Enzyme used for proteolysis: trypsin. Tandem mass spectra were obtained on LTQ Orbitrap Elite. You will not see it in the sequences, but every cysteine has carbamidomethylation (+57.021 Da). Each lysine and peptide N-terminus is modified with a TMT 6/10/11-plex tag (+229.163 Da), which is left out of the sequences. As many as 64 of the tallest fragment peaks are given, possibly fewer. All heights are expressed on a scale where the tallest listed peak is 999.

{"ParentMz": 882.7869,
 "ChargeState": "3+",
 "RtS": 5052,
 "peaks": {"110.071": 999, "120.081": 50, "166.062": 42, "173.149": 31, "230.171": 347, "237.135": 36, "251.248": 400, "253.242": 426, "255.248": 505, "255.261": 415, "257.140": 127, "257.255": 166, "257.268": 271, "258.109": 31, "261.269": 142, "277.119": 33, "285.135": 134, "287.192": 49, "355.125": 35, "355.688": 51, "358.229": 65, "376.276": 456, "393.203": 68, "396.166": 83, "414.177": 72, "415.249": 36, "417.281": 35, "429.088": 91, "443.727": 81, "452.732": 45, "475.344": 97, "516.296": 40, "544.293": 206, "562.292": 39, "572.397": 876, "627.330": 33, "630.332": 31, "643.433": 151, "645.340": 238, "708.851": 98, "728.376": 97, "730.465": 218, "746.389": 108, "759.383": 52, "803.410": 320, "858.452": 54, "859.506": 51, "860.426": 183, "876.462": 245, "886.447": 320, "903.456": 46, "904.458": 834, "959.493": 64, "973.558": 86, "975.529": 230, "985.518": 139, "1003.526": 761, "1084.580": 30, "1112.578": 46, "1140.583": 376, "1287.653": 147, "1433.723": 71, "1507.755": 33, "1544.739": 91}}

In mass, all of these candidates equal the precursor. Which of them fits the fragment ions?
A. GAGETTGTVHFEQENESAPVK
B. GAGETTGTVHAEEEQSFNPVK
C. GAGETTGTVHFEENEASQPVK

Answer: A

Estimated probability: 99%
Ions assigned:
imm. H: 110.071
y(3): 572.397
b(8): 904.458
b(9): 1003.526
y(1): 376.276
b(10): 1140.583
cleaved tag: 230.171
b(7): 803.410
b(8)-18: 886.447
a(8): 876.462
b(5): 645.340
a(9): 975.529
y(5): 730.465
b(4): 544.293
y(4): 643.433
b(11): 1287.653
b(9)-18: 985.518
internal HF: 285.135
internal HF-28: 257.140
b(6): 746.389
b(12)^2: 708.851
b(6)-18: 728.376
y(2): 475.344
y(7): 973.558
internal HFE-18: 396.166
internal HFE: 414.177
b(2): 358.229
y(6): 859.506
imm. F: 120.081
b(1): 287.192
a(4): 516.296
b(3): 415.249
internal VH: 237.135
internal FE: 277.119
b(5)-18: 627.330
internal EQ: 258.109
y(8)-18: 1084.580